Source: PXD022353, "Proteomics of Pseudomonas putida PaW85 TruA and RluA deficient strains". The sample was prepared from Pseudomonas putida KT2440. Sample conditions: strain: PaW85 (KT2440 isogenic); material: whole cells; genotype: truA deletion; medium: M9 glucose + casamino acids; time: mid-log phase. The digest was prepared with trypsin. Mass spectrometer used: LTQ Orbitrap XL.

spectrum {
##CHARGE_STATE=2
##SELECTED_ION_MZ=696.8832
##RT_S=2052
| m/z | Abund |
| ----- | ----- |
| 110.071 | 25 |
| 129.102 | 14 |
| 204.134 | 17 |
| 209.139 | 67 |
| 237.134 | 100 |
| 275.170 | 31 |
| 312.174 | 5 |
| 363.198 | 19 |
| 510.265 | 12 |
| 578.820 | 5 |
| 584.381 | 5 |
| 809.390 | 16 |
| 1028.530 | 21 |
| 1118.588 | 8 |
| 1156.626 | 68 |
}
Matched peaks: 204.134 y2; 275.170 y3; 584.381 y6; 1028.530 y11; 1156.626 y12; 578.820 y12++; 237.134 b2; 809.390 b8; 510.265 b10++; 1118.588 b11; 129.102 y1-H2O; 209.139 a2; 110.071 H immonium
Suggested sequence: HVKGSDGQPLVAGK - strong
Precursor mass error: -0.2 ppm | Matched intensity: 94% | Protein: ThiJ/PfpI family protein (PP_2491, Q88K02) | Residues: 141-154 | Organism: Pseudomonas putida | Observed mass: 1391.752 Da